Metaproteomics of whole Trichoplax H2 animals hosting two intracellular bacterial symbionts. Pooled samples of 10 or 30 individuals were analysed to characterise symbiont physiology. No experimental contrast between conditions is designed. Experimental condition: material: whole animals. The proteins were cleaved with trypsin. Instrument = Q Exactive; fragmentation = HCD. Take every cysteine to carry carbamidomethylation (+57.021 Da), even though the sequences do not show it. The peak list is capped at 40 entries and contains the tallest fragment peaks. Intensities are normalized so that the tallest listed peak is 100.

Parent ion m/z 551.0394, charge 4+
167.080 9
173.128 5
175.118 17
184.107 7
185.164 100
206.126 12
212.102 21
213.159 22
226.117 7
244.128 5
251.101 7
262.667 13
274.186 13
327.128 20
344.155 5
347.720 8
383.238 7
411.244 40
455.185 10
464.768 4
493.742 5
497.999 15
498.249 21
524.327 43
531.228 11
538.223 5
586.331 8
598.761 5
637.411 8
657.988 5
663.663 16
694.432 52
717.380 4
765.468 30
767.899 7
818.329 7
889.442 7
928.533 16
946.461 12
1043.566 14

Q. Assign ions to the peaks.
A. 185.164 a2; 694.432 y6; 524.327 y4; 411.244 y3; 765.468 y7; 213.159 b2; 498.249 y17 4+ M+1; 212.102 int PN; 327.128 int PND; 175.118 y1; 663.663 y17 3+; 928.533 y8; 497.999 y17 4+; 1043.566 y9; 274.186 y2; 262.667 y4 2+; 206.126 y3 2+; 946.461 y16 2+; 455.185 int PNDQ; 637.411 y5; 347.720 y6 2+; 586.331 y10 2+; 889.442 y15 2+; 767.899 y13 2+; 383.238 y7 2+; 184.107 int PN-CO; 244.128 int DK; 717.380 y12 2+; 464.768 y8 2+

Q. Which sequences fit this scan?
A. VIPNDQTFDKDYAGILHVR
Conf.: 99%